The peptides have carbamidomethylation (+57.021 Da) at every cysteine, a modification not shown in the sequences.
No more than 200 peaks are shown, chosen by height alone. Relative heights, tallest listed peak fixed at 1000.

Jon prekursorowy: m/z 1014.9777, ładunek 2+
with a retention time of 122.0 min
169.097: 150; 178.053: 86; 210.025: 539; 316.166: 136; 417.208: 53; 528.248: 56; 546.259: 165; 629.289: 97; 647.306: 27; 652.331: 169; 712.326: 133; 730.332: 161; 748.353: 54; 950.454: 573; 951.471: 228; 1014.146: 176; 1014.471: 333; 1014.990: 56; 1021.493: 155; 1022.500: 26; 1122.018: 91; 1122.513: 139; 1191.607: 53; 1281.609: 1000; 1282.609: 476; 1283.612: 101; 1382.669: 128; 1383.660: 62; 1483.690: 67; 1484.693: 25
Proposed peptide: PAFTETTPYAPNSPYSASK
Confidence: near certain
PTMs: none
Elemental formula: C92H133N21O31
Calculated monoisotopic mass: 2027.9476 Da
Precursor mass error: -3.3 ppm
Intensity explained: 66%
From protein: dTDP-glucose 4,6-dehydratase (rffG, Q88LZ1)
Measured neutral mass: 2027.941 Da
Termini: one end was not made by the enzyme
Order not fixed by the main ion series: P1-A2, P8-Y9, P11-S13, P14-K19
Interpreted peaks: 169.097: b2; 316.166: b3; 417.208: b4; 528.248: b5-H2O; 546.259: b5; 629.289: b6-H2O; 647.306: b6; 652.331: y6; 730.332: b7-H2O; 748.353: b7; 950.454: y9; 1021.493: y10; 1022.500: y10 M+1; 1281.609: y12; 1282.609: y12 M+1; 1283.612: y12 M+2; 1382.669: y13; 1483.690: y14; 1484.693: y14 M+1

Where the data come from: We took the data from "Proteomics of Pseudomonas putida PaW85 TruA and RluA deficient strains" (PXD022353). Sample from Pseudomonas putida KT2440. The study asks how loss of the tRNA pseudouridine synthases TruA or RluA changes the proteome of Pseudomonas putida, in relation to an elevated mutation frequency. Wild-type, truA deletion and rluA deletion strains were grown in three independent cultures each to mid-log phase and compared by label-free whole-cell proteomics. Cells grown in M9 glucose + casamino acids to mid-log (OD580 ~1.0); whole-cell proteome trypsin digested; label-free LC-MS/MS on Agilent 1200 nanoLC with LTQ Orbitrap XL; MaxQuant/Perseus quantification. Sample conditions: strain: PaW85 (KT2440 isogenic); material: whole cells; genotype: truA deletion; medium: M9 glucose + casamino acids; time: mid-log phase. Protein digestion was performed with trypsin. The peptides were measured on LTQ Orbitrap XL.